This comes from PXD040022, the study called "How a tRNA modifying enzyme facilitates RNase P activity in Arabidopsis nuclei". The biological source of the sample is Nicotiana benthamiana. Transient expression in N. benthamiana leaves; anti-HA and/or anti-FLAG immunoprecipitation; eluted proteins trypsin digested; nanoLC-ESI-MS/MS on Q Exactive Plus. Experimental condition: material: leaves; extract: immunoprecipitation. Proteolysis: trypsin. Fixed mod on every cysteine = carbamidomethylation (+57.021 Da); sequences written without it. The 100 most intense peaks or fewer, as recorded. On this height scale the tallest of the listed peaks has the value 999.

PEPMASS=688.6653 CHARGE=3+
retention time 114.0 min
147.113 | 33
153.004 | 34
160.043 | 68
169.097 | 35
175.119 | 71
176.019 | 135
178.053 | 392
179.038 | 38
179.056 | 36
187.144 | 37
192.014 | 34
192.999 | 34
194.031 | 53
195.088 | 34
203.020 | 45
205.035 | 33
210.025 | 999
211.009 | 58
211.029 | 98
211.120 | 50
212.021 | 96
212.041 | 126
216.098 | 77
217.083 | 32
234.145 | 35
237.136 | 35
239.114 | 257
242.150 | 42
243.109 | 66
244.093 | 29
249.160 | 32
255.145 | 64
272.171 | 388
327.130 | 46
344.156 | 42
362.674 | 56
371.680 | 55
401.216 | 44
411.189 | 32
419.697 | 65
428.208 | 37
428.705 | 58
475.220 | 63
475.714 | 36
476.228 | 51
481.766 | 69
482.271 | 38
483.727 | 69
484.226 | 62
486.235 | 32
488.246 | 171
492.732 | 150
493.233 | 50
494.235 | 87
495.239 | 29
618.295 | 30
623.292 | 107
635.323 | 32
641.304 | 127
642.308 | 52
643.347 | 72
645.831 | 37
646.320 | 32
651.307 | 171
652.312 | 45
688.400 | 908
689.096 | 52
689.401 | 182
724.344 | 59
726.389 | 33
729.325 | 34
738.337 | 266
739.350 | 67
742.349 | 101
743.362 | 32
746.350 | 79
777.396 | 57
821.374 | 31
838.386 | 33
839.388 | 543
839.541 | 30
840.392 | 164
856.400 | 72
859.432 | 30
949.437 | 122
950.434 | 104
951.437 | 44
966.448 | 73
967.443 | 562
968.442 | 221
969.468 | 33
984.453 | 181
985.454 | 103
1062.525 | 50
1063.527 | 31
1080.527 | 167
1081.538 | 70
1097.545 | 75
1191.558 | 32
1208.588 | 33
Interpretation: HTPGTFTNQLQTSYSEPR
P(correct): 99%
Mass error: +1.6 ppm
Share of listed intensity explained: 56%
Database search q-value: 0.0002
Stretches of unproven order: H1-T2, P3-T5
Explained peaks: y1 175.119 | a2 211.120 | int TN 216.098 | int SE 217.083 | b2 239.114 | int QL 242.150 | int NQ 243.109 | y2-NH3 255.145 | y2 272.171 | int TNQ 344.156 | b7-H2O^2 362.674 | b7^2 371.680 | y3 401.216 | y7-H2O^2 411.189 | b8-H2O^2 419.697 | b8^2 428.705 | y8-H2O^2 475.220 | y8-NH3^2 475.714 | b9-H2O^2 483.727 | b9-H2O^2 isotope 484.226 | y4 488.246 | b9^2 492.732 | b9^2 isotope 493.233 | b5 494.235 | b5 isotope 495.239 | b6-H2O 623.292 | b6 641.304 | b6 isotope 642.308 | y5 651.307 | y5 isotope 652.312 | b7-H2O 724.344 | y6 738.337 | b7 742.349 | y7-H2O 821.374 | b8-H2O 838.386 | y7 839.388 | y7 isotope 840.392 | b8 856.400 | y8-H2O 949.437 | y8-H2O isotope 950.434 | y8-H2O 2nd isotope 951.437 | b9-H2O 966.448 | y8 967.443 | y8 isotope 968.442 | b9 984.453 | b9 isotope 985.454 | y9-H2O 1062.525 | y9-H2O isotope 1063.527 | y9 1080.527 | y9 isotope 1081.538 | b10 1097.545 | y10-NH3 1191.558 | y10 1208.588